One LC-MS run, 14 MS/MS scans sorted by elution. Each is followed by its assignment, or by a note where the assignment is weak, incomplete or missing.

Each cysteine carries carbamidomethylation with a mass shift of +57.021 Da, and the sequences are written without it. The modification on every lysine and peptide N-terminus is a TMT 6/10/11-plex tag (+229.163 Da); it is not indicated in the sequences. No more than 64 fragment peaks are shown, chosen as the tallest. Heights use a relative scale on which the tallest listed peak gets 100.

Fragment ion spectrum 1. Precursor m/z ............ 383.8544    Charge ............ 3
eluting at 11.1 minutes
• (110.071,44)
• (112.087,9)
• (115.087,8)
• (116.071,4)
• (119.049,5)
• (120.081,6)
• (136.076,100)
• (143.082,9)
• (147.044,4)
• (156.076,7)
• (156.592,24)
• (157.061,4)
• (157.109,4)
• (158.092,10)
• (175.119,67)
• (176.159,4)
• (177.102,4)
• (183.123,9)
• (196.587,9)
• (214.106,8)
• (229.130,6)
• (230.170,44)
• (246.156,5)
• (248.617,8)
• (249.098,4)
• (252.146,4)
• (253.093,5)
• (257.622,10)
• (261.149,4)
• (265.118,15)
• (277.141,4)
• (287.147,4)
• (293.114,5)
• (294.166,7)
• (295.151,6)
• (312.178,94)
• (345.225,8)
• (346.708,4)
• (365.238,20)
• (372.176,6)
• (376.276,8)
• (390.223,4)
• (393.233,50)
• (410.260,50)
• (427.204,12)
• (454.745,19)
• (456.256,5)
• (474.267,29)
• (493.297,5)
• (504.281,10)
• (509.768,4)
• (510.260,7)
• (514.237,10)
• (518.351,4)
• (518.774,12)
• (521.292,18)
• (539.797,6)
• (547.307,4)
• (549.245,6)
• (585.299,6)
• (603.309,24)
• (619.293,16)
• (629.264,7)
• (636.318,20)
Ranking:
* YQDSDHR [very strong]
PTMs: only the fixed ones | Precursor error: +0.0 ppm | Bond coverage: 6 of 6
Annotated peaks: 175.119: y1, 312.178: y2, 156.592: y2^2, 427.204: y3, 214.106: y3^2, 514.237: y4, 257.622: y4^2, 629.264: y5, 393.233: b1, 521.292: b2, 636.318: b3, 157.109: y1-H2O, 158.092: y1-NH3, 294.166: y2-H2O, 295.151: y2-NH3, 248.617: y4-H2O^2, 619.293: b3-NH3, 365.238: a1, 493.297: a2, 253.093: internal DH, 110.071: imm H, 112.087: imm R-NH3, 136.076: imm Y, 230.170: whole tag

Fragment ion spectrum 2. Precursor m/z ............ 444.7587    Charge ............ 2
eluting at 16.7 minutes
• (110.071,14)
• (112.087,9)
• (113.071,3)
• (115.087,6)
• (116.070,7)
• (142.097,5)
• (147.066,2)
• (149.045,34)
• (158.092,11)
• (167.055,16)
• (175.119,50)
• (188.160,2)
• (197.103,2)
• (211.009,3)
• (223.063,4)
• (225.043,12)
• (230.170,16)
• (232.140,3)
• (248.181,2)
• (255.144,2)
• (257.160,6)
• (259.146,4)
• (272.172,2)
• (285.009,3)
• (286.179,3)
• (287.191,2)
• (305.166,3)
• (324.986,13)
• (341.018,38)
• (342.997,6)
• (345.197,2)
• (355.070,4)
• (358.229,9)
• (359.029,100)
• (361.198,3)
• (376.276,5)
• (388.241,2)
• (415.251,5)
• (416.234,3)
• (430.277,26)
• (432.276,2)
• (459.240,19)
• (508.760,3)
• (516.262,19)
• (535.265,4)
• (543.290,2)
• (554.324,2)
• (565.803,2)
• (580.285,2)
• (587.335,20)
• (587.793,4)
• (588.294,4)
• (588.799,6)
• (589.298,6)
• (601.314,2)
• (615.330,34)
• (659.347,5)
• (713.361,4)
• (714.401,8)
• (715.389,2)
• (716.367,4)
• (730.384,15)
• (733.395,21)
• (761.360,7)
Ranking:
* GGDGVVR [strong]
PTMs: only the fixed ones | Precursor error: +0.1 ppm | Bond coverage: 5 of 6 | Source protein: 5-oxoprolinase (Oplah, Q8K010)
Annotated peaks: 175.119: y1, 430.277: y4, 287.191: b1, 459.240: b3, 516.262: b4, 615.330: b5, 714.401: b6, 158.092: y1-NH3, 257.160: y2-NH3, 587.335: a5, 112.087: imm R-NH3, 230.170: whole tag

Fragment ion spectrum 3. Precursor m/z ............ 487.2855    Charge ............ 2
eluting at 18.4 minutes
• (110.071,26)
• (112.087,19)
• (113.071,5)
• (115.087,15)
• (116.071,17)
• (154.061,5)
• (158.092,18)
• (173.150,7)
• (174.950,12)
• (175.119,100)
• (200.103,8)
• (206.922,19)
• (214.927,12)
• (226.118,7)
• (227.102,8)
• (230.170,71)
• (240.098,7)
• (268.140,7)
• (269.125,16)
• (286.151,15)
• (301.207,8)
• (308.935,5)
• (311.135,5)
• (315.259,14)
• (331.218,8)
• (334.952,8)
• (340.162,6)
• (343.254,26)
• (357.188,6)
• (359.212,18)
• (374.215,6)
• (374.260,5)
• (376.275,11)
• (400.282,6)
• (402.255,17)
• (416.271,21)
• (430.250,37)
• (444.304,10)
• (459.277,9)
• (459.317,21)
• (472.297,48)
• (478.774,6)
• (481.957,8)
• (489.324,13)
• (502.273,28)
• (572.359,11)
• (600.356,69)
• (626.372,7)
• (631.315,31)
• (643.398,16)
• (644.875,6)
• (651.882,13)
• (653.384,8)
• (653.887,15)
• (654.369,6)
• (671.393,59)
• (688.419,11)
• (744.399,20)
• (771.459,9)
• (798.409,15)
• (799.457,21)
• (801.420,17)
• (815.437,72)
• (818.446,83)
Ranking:
* ELQAGAR [strong]
PTMs: only the fixed ones | Precursor error: +0.9 ppm | Bond coverage: 5 of 6 | Source protein: Vitelline membrane outer layer protein 1 homolog (Vmo1, Q5SXG7)
Annotated peaks: 175.119: y1, 374.215: y4, 502.273: y5, 359.212: b1, 472.297: b2, 600.356: b3, 671.393: b4, 799.457: b6, 158.092: y1-NH3, 286.151: y3-NH3, 357.188: y4-NH3, 653.384: b4-H2O, 654.369: b4-NH3, 331.218: a1, 444.304: a2, 572.359: a3, 643.398: a4, 771.459: a6, 478.774: prec-NH3^2, 200.103: internal AGA, 112.087: imm R-NH3, 230.170: whole tag

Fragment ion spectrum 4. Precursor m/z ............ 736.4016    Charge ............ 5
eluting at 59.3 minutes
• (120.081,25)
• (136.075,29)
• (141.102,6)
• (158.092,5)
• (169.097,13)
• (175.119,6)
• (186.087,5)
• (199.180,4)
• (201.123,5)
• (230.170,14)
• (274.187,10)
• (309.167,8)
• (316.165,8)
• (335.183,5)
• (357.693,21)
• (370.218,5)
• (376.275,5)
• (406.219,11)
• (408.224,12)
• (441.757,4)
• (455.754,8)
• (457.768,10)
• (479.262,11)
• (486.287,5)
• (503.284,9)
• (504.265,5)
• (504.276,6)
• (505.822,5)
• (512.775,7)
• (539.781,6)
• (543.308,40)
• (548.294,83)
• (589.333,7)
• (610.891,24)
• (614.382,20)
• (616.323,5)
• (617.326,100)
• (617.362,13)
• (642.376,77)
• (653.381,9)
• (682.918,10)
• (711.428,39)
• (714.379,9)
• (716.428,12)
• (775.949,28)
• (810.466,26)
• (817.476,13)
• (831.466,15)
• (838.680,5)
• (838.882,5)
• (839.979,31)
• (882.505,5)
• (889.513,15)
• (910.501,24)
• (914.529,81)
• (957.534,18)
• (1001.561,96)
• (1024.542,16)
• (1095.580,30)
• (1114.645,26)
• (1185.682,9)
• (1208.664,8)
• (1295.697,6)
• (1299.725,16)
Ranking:
* AGGAGVPAFYTSTGYGTLVQEGGSPIKYNK [strong]
PTMs: only the fixed ones | Precursor error: +0.2 ppm | Bond coverage: 14 of 29 | Source protein: Succinyl-CoA:3-ketoacid coenzyme A transferase 1, mitochondrial (Oxct1, Q9D0K2)
Annotated peaks: 376.275: y1, 653.381: y3, 505.822: y4^2, 610.891: y6^2, 682.918: y8^2, 711.428: y9^2, 775.949: y10^2, 839.979: y11^2, 889.513: y12^2, 486.287: b4, 543.308: b5, 642.376: b6, 810.466: b8, 957.534: b9, 831.466: y11-NH3^2, 614.382: a6, 186.087: internal GGA, 316.165: internal PAF, 120.081: imm F, 136.075: imm Y, 230.170: whole tag
Probable second peptide in the scan: LCNPPVNAISPTVITEVR (3+, m/z 737.08): 175.119: y1, 274.187: y2, 503.284: b2, 504.276: y4, 617.326: b3, 617.362: y5, 714.379: b4, 716.428: y6, 817.476: y7, 910.501: b6, 914.529: y8, 1001.561: y9, 1024.542: b7, 1095.580: b8, 1114.645: y10, 1185.682: y11, 1208.664: b9, 1295.697: b10, 1299.725: y12

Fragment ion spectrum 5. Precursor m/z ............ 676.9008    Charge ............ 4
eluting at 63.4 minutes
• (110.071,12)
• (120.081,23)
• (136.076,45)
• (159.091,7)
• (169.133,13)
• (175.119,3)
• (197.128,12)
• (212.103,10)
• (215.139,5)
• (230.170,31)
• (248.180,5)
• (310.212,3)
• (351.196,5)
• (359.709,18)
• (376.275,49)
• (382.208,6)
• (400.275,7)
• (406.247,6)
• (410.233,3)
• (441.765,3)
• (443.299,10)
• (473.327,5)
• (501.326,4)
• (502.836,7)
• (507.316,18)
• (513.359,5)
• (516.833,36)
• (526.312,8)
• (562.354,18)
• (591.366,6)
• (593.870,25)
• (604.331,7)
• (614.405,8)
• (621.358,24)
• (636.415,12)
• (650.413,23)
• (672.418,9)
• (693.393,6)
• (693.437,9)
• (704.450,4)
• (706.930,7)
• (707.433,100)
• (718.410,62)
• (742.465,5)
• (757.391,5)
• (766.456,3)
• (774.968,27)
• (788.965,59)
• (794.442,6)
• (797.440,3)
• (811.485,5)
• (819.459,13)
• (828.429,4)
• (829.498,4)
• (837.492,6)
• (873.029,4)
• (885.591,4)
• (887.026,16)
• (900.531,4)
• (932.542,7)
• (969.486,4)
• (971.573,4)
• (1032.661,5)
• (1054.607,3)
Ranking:
* GIQKFPGINYPVLTPNMK [very strong]
PTMs: only the fixed ones | Precursor error: -0.5 ppm | Bond coverage: 14 of 17 | Source protein: Hydroxymethylglutaryl-CoA lyase, mitochondrial (Hmgcl, P38060)
Annotated peaks: 376.275: y1, 507.316: y2, 621.358: y3, 718.410: y4, 359.709: y4^2, 819.459: y5, 410.233: y5^2, 932.542: y6, 400.275: b2, 885.591: b4, 443.299: b4^2, 1032.661: b5, 516.833: b5^2, 593.870: b7^2, 650.413: b8^2, 707.433: b9^2, 788.965: b10^2, 837.492: b11^2, 887.026: b12^2, 604.331: y3-NH3, 351.196: y4-NH3^2, 169.133: internal PV-CO, 197.128: internal PV, 212.103: internal PN, 215.139: internal LT, 310.212: internal PVL, 382.208: internal PGIN, 120.081: imm F, 136.076: imm Y, 230.170: whole tag

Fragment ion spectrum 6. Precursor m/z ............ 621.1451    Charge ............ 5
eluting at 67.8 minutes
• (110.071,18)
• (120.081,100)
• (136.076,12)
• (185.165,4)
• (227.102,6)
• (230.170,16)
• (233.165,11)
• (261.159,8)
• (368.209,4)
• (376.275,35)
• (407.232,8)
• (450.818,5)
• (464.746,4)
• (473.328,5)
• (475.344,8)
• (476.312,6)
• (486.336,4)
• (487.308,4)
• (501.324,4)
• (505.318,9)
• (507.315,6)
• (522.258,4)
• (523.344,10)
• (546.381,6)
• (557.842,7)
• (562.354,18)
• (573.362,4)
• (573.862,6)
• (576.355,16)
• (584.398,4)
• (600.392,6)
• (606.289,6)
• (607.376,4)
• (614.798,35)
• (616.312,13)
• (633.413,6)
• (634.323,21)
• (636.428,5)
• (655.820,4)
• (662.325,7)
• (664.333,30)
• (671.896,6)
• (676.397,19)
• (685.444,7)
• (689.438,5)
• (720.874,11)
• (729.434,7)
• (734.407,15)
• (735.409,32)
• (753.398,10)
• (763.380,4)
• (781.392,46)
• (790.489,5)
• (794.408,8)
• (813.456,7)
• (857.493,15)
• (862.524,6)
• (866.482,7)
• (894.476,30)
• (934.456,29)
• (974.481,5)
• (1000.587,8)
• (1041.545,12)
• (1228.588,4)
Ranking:
* KHLNYVEFTQFLQELQLEHAR [strong]
PTMs: only the fixed ones | Precursor error: +0.9 ppm | Bond coverage: 6 of 20 | Source protein: Electrogenic aspartate/glutamate antiporter SLC25A12, mitochondrial (Slc25a12, Q8BH59)
Annotated peaks: 753.398: y6, 866.482: y7, 476.312: b4^2, 557.842: b5^2, 607.376: b6^2, 671.896: b7^2, 110.071: imm H, 120.081: imm F, 136.076: imm Y, 230.170: whole tag
Probable second peptide in the scan: SDTTFLFLVGQDDHNWK (4+, m/z 621.08): 376.275: y1, 562.354: y2, 634.323: b4, 676.397: y3, 781.392: b5, 813.456: y4, 894.476: b6, 1041.545: b7, 1228.588: y8

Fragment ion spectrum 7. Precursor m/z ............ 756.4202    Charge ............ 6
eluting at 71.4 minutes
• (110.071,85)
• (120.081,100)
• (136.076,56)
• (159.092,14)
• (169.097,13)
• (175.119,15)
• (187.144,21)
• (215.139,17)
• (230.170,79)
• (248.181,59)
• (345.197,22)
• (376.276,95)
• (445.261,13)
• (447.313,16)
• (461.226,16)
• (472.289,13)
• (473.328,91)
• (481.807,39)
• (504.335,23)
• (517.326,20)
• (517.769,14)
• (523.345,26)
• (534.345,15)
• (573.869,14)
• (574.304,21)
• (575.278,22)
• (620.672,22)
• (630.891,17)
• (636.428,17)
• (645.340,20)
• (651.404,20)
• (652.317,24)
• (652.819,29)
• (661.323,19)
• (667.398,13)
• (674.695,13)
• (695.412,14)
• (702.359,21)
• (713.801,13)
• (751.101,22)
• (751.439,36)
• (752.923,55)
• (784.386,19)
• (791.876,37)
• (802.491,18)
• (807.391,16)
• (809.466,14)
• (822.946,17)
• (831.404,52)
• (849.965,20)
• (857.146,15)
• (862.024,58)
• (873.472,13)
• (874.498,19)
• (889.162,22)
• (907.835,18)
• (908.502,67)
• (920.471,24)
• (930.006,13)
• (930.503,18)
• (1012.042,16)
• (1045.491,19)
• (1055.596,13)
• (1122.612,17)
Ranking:
* TNEAGEVDLEKTPALGGDYVGVHPMGLFFSLKPK [strong]
PTMs: only the fixed ones | Precursor error: -0.6 ppm | Bond coverage: 11 of 33
Annotated peaks: 376.276: y1, 473.328: y2, 862.024: y11^2, 445.261: b2, 574.304: b3, 645.340: b4, 702.359: b5, 831.404: b6, 1045.491: b8, 822.946: b11^2, 873.472: b12^2, 110.071: imm H, 120.081: imm F, 136.076: imm Y, 230.170: whole tag

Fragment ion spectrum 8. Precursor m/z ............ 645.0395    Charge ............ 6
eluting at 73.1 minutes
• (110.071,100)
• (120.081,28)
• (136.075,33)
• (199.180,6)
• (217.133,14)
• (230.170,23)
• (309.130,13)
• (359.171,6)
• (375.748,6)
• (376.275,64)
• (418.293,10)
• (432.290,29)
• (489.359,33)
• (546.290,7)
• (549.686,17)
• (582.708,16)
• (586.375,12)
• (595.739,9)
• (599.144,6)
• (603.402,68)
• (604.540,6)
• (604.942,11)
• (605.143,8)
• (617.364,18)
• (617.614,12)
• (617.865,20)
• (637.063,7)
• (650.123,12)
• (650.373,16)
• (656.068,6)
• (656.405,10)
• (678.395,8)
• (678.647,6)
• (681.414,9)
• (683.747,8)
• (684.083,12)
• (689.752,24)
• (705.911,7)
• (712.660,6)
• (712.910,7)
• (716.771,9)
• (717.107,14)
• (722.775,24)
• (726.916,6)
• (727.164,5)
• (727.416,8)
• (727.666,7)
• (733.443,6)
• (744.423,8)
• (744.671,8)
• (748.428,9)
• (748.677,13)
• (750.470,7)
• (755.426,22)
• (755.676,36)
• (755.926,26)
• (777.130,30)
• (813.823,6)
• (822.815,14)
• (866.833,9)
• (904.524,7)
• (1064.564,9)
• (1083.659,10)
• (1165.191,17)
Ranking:
* KYLPESLKVYGTVYHMIHGNPFNLK [very strong]
PTMs: only the fixed ones | Precursor error: -0.1 ppm | Bond coverage: 14 of 24 | Source protein: Glycine N-acyltransferase (Glyat, Q91XE0)
Annotated peaks: 376.275: y1, 489.359: y2, 603.402: y3, 750.470: y4, 375.748: b2^2, 432.290: b3^2, 549.686: b8^3, 582.708: b9^3, 637.063: b10^3, 656.068: b11^3, 689.752: b12^3, 1083.659: b13^2, 722.775: b13^3, 1165.191: b14^2, 777.130: b14^3, 822.815: b15^3, 586.375: y3-NH3, 733.443: y4-NH3, 309.130: internal HGN, 359.171: internal NPF, 110.071: imm H, 120.081: imm F, 136.075: imm Y, 230.170: whole tag, 656.405: b11^3 M+1

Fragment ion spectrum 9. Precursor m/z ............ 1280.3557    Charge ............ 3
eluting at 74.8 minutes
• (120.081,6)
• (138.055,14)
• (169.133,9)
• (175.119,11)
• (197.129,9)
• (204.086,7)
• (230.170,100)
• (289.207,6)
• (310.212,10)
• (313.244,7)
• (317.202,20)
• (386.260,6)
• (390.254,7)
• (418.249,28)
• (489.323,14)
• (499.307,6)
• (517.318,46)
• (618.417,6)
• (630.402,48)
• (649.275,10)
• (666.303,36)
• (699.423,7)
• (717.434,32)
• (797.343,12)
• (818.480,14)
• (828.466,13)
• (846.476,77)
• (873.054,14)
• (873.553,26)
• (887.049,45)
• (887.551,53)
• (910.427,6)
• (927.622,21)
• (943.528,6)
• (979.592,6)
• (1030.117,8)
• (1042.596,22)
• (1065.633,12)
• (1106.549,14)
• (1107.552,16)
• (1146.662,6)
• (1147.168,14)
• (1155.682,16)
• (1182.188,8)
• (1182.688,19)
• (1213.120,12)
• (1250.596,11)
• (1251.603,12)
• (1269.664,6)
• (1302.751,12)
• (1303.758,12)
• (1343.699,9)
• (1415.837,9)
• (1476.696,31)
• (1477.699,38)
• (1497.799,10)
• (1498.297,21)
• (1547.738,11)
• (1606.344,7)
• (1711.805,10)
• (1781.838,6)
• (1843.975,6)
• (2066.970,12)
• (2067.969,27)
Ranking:
* STVLSEPVLFLKPSTAYAPEGSPVLMPAYCR [very strong]
PTMs: only the fixed ones | Precursor error: -0.1 ppm | Bond coverage: 21 of 30 | Source protein: Oxaloacetate tautomerase FAHD1, mitochondrial (Fahd1, Q8R0F8)
Annotated peaks: 175.119: y1, 666.303: y5, 797.343: y6, 910.427: y7, 1106.549: y9, 1250.596: y11, 1476.696: y13, 1547.738: y14, 1781.838: y16, 2066.970: y19, 317.202: b1, 418.249: b2, 517.318: b3, 630.402: b4, 717.434: b5, 846.476: b6, 943.528: b7, 1042.596: b8, 1155.682: b9, 1302.751: b10, 1415.837: b11, 887.049: b12^2, 1146.662: b17^2, 1182.188: b18^2, 649.275: y5-NH3, 499.307: b3-H2O, 699.423: b5-H2O, 828.466: b6-H2O, 289.207: a1, 390.254: a2, 489.323: a3, 818.480: a6, 169.133: internal PV-CO, 197.129: internal PV, 310.212: internal PVL, 618.417: internal FLK, 927.622: internal PVLFLK, 120.081: imm F, 230.170: whole tag, 887.551: b12^2 M+1, 1107.552: y9 M+1, 1147.168: b17^2 M+1, 1182.688: b18^2 M+1, 1251.603: y11 M+1, 1303.758: b10 M+1, 1477.699: y13 M+1, 2067.969: y19 M+1

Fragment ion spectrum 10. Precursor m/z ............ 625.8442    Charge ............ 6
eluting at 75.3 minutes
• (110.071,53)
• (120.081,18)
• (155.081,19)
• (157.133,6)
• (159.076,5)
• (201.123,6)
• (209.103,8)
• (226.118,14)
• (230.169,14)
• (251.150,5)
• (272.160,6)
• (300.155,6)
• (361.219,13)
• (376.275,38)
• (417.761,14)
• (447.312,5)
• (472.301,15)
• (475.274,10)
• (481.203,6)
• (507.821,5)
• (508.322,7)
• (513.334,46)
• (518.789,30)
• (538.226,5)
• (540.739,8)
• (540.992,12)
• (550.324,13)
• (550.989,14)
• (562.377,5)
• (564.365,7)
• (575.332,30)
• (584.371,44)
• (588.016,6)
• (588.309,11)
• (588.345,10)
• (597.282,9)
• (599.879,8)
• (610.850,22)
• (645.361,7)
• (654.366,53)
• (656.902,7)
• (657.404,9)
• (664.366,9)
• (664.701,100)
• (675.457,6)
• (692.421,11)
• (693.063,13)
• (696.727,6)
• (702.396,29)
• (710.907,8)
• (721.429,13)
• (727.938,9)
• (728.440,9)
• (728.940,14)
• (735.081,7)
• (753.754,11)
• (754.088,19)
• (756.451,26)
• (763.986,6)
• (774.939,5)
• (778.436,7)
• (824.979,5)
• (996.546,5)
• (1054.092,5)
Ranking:
* YHDFGCALLANLFASEGQPGKVIEVQAK [weak]
Annotated peaks: 376.275: y1, 447.312: y2, 508.322: y7^2, 763.986: y10^2, 540.739: b7^2, 597.282: b8^2, 110.071: imm H, 120.081: imm F, 230.169: whole tag

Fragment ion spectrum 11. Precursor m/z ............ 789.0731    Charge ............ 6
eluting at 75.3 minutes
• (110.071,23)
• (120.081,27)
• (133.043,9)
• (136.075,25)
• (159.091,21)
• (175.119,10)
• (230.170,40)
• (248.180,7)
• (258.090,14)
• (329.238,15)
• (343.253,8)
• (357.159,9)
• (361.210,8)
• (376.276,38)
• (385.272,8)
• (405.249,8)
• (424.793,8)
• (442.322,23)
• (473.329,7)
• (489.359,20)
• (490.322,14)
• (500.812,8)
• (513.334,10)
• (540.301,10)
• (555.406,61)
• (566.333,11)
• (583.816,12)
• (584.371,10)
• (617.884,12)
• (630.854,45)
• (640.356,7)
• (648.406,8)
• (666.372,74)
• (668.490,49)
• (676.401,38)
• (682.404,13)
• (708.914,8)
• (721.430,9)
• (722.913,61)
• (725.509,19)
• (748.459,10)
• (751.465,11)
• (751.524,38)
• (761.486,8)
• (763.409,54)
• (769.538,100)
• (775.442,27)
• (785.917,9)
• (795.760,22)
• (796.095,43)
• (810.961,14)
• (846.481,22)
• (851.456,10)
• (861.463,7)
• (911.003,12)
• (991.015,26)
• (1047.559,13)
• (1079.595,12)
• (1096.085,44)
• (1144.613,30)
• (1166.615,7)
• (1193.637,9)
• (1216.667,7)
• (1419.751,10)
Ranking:
* DLKGQMEAIPCVVGDEEVWTSDIQYQLSPFNHAHK [strong]
PTMs: only the fixed ones | Precursor error: +0.5 ppm | Bond coverage: 14 of 34 | Source protein: Delta-1-pyrroline-5-carboxylate dehydrogenase, mitochondrial (Aldh4a1, Q8CHT0)
Annotated peaks: 376.276: y1, 513.334: y2, 584.371: y3, 721.430: y4, 1079.595: y7, 540.301: y7^2, 1166.615: y8, 583.816: y8^2, 640.356: y9^2, 785.917: y11^2, 500.812: b5^2, 566.333: b6^2, 630.854: b7^2, 666.372: b8^2, 722.913: b9^2, 851.456: b11^2, 357.159: internal PCV, 110.071: imm H, 120.081: imm F, 133.043: imm C(cam), 136.075: imm Y, 159.091: imm W, 230.170: whole tag
Probable second peptide in the scan: VILITPPPLCEAAWEKECVLK (4+, m/z 789.21): 442.322: b2, 489.359: y2, 555.406: b3, 668.490: b4, 748.459: y4, 769.538: b5

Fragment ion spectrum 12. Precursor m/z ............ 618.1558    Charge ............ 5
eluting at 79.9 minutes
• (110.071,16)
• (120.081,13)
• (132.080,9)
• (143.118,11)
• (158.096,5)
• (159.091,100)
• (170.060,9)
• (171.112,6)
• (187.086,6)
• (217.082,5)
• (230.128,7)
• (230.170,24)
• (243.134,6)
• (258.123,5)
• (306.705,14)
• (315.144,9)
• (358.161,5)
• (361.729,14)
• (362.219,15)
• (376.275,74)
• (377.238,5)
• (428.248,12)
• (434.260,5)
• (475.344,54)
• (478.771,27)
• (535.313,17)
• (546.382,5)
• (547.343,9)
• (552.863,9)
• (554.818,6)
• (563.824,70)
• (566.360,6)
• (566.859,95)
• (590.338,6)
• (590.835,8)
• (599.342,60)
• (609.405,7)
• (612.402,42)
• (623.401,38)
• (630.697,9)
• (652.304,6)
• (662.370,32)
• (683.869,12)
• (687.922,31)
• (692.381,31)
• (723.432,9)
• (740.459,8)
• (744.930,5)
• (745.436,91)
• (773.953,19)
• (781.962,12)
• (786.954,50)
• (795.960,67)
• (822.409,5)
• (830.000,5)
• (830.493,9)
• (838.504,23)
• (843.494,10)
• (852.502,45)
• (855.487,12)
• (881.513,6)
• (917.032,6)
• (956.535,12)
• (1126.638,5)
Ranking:
* FGLDLKLEDTLWAGLTDQHVK [very strong]
PTMs: only the fixed ones | Precursor error: +0.2 ppm | Bond coverage: 19 of 20 | Source protein: 3-ketoacyl-CoA thiolase, mitochondrial (Acaa2, Q8BWT1)
Annotated peaks: 376.275: y1, 475.344: y2, 612.402: y3, 306.705: y3^2, 740.459: y4, 855.487: y5, 428.248: y5^2, 956.535: y6, 478.771: y6^2, 535.313: y7^2, 1126.638: y8, 563.824: y8^2, 599.342: y9^2, 692.381: y10^2, 377.238: b1, 434.260: b2, 547.343: b3, 662.370: b4, 566.859: b6^2, 623.401: b7^2, 687.922: b8^2, 745.436: b9^2, 795.960: b10^2, 852.502: b11^2, 723.432: y4-NH3, 362.219: y4-NH3^2, 554.818: y8-H2O^2, 590.338: y9-H2O^2, 590.835: y9-NH3^2, 683.869: y10-NH3^2, 786.954: b10-H2O^2, 843.494: b11-H2O^2, 143.118: internal GL-CO, 171.112: internal GL, 217.082: internal DT, 230.128: internal WA-CO, 243.134: internal LE, 258.123: internal WA, 315.144: internal WAG, 358.161: internal LED, 110.071: imm H, 120.081: imm F, 159.091: imm W, 230.170: whole tag

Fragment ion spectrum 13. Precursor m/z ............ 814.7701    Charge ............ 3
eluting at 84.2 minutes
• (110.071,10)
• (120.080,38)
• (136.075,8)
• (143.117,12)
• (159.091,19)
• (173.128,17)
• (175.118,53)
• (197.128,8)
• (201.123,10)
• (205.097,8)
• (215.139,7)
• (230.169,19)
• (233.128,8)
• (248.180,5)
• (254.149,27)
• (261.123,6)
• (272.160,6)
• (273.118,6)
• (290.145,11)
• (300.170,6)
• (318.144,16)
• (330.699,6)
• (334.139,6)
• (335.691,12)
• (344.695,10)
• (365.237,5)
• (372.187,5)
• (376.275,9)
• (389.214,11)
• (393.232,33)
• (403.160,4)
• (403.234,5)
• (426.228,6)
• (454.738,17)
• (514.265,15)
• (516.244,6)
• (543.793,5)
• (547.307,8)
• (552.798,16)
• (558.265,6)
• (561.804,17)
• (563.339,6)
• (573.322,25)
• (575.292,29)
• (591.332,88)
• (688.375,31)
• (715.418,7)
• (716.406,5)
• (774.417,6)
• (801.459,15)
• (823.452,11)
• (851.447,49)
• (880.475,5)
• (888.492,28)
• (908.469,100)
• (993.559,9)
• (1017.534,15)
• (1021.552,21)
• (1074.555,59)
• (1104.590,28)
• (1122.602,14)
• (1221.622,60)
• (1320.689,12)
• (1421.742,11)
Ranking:
* YPTPYGITVFGESIIWVDR [very strong]
PTMs: only the fixed ones | Precursor error: +2.1 ppm | Bond coverage: 16 of 18 | Source protein: Low-density lipoprotein receptor-related protein 2 (Lrp2, A2ARV4)
Annotated peaks: 175.118: y1, 290.145: y2, 389.214: y3, 575.292: y4, 344.695: y5^2, 801.459: y6, 888.492: y7, 1017.534: y8, 1074.555: y9, 1221.622: y10, 1320.689: y11, 1421.742: y12, 393.232: b1, 591.332: b3, 851.447: b5, 908.469: b6, 1021.552: b7, 1122.602: b8, 273.118: y2-NH3, 372.187: y3-NH3, 558.265: y4-NH3, 573.322: b3-H2O, 1104.590: b8-H2O, 365.237: a1, 563.339: a3, 823.452: a5, 880.475: a6, 993.559: a7, 173.128: internal TV-CO, 197.128: internal IT-H2O, 201.123: internal TV, 205.097: internal FG, 215.139: internal IT, 233.128: internal PY-CO, 254.149: internal GIT-H2O, 261.123: internal PY, 272.160: internal GIT, 300.170: internal IW, 318.144: internal PYG, 334.139: internal FGE, 514.265: internal IWVD, 516.244: internal PTPYG, 120.080: imm F, 136.075: imm Y, 159.091: imm W, 230.169: whole tag

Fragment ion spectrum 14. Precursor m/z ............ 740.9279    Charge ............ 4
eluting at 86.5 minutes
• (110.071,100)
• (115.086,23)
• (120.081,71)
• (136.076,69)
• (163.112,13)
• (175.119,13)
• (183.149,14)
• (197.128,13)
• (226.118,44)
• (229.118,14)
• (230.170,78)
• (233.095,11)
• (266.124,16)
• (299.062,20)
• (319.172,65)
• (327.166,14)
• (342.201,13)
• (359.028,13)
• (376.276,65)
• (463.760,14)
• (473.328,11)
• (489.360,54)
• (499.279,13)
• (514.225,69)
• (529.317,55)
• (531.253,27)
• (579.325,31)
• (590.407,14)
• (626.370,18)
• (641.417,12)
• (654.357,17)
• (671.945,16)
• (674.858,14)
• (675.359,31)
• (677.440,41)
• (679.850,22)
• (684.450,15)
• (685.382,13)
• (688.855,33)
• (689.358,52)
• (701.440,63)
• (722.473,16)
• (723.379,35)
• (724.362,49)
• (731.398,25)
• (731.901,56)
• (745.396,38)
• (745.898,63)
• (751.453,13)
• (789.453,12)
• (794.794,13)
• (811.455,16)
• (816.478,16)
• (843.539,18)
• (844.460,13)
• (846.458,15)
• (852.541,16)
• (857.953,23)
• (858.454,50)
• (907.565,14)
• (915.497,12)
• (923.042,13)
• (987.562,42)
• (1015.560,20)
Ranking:
* ALDPLLYEKETLEYFSTLK [very strong]
PTMs: only the fixed ones | Precursor error: +2.0 ppm | Bond coverage: 10 of 18 | Source protein: Geranylgeranyl transferase type-2 subunit alpha (Rabggta, Q9JHK4)
Annotated peaks: 376.276: y1, 489.360: y2, 590.407: y3, 677.440: y4, 987.562: y6, 811.455: y16^3, 529.317: b3, 626.370: b4, 852.541: b6, 751.453: b9^2, 923.042: b12^2, 701.440: internal KETL, 120.081: imm F, 136.076: imm Y, 230.170: whole tag

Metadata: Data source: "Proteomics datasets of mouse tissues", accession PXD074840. Origin (species): Mus musculus. Conditions of this sample: strain: C57BL/6N; sex: male and female mixed in TMT set. Proteins were proteolysed with trypsin. Precursors were fragmented using HCD; instrument: Orbitrap Exploris 240.